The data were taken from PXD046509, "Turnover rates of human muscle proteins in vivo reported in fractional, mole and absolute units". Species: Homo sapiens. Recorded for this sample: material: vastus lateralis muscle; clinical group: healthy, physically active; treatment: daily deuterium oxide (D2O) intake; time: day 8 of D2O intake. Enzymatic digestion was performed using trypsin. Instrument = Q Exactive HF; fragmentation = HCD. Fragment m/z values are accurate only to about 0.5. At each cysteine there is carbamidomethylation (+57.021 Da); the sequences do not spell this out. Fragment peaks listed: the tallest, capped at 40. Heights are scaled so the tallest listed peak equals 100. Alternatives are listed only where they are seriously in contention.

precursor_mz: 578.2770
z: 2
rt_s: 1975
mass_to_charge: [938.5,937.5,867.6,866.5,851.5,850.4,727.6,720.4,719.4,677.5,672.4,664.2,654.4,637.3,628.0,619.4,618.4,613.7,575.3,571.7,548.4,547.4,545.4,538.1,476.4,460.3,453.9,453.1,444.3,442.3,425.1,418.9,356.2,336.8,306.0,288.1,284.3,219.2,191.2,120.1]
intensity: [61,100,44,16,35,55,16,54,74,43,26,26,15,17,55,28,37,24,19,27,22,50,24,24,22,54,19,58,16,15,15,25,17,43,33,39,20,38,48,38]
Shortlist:
- AFSMTAAETAR (0.99)
PTMs: none; Elemental formula: C48H78N14O17S; Calculated mass: 1154.5390 Da; Precursor error: +0.4 ppm; Bonds covered: 6 of 10; Species: Homo sapiens; Observed mass: 1154.539 Da; Order not fixed by the main ion series: A1-F2, E8-R11
Peak assignments:
120.1,immonium F
191.2,a2
219.2,b2
476.4,y4
547.4,y5
548.4,y5 isotope
618.4,y6
719.4,y7
850.4,y8
851.5,y8 isotope
937.5,y9
938.5,y9 isotope